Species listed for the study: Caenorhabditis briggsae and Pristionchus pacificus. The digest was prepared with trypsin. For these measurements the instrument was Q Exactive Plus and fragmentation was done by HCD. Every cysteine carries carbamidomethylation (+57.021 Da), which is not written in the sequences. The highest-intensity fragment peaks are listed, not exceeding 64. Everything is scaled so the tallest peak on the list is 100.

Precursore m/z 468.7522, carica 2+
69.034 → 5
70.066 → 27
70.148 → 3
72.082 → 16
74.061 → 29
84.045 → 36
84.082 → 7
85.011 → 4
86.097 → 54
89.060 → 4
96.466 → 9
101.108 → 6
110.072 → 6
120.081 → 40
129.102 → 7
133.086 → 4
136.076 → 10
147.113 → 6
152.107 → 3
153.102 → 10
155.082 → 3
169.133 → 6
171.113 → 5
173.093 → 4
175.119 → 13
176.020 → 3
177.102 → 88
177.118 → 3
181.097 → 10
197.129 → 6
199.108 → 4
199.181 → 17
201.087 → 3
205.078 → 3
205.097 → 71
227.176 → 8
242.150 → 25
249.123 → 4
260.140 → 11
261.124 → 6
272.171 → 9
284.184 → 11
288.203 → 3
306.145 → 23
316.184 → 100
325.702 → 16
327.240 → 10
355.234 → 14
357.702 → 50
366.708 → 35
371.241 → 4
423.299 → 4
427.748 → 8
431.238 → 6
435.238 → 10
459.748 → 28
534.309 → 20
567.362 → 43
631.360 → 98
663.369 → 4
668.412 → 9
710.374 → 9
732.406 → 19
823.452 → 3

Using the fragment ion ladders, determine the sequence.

Neutral precursor mass: 935.490 Da, from m/z 468.7522 at charge 2+.

From the C-terminus, the y series, with water plus one proton (19.018) as its origin:
y1 175.119: +156.101 = R
y2 288.203: +113.084 = L/I
y3 435.238: +147.035 = M(+15.99)
y4 534.309: +99.071 = V
y5 631.360: +97.051 = P
y6 732.406: +101.046 = T
The gap from the last y ion to the whole peptide (MH+) is 204.09, which corresponds to a gap that may be F + G (this step gives no order)

b series, N-terminal end first, starting from the mass of a proton (1.007):
b2 205.097: +204.090 = a gap that may be F + G (this step gives no order)
b3 306.145: +101.048 = T

Putting the steps together: [204.090]TPVM[+15.9949]LR. This is not a full sequence. L is written for L/I.

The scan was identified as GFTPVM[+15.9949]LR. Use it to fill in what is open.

Gap 204.090 -> GF (204.090)
Whole peptide: calculated 935.490 Da, measured 935.490.

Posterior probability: 99%
Marked peaks: 70.066 (imm P); 72.082 (imm V); 74.061 (imm T); 86.097 (imm L/I); 120.081 (imm F); 169.133 (int(PV-CO)); 171.113 (int(TP-CO)); 175.119 (y1); 177.102 (a2); 181.097 (int(TP-H2O)); 197.129 (int(PV)); 199.108 (int(TP)); 205.097 (b2); 249.123 (int(FT)); 284.184 (y5-CH4SO++); 288.203 (y2); 306.145 (b3); 316.184 (y5++); 357.702 (y6-H2O++); 366.708 (y6++); 371.241 (y3-CH4SO); 431.238 (y7-H2O++); 435.238 (y3); 459.748 (prec-H2O++); 534.309 (y4); 567.362 (y5-CH4SO); 631.360 (y5); 668.412 (y6-CH4SO); 732.406 (y6)